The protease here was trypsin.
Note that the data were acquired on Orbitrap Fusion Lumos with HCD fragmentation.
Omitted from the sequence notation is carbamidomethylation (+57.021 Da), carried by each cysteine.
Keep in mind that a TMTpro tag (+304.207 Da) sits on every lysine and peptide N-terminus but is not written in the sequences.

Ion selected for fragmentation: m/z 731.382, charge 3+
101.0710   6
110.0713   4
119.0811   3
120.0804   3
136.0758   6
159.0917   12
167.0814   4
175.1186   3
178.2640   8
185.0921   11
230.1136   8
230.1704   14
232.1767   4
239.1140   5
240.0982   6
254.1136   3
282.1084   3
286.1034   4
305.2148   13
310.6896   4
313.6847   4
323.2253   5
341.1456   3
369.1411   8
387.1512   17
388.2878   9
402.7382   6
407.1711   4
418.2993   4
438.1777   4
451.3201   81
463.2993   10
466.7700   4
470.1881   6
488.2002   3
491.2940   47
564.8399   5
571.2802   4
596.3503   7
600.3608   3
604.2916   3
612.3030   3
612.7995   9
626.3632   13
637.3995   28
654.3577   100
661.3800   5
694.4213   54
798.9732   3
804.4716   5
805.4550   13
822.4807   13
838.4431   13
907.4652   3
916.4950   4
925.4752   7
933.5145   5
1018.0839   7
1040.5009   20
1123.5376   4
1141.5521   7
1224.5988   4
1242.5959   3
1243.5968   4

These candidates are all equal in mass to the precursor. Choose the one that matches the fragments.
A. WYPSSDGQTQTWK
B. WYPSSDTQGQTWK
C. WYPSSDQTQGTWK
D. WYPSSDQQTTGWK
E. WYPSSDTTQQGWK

Candidate E. The number of matched b and y ions is 7 for A, 8 for B, 7 for C, 8 for D and 11 for E.

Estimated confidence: 99%
Fragment assignments:
m/z 101.07: imm. Q
m/z 136.08: imm. Y
m/z 159.09: imm. W
m/z 167.08: PS-H2O internal
m/z 185.09: PS internal
m/z 230.11: TQ internal
m/z 305.21: cleaved tag
m/z 310.69: y2-NH3(2+)
m/z 387.15: PSSD internal
m/z 451.32: y1
m/z 463.30: a1
m/z 488.20: PSSDT internal
m/z 491.29: b1
m/z 626.36: a2
m/z 637.40: y2
m/z 654.36: b2
m/z 694.42: y3
m/z 804.47: y4-H2O
m/z 805.46: y4-NH3
m/z 822.48: y4
m/z 838.44: b4
m/z 907.47: b5-H2O
m/z 925.48: b5
m/z 933.51: y5-NH3
m/z 1040.50: b6
m/z 1123.54: b7-H2O
m/z 1141.55: b7
m/z 1242.60: b8
m/z 1243.60: b8 M+1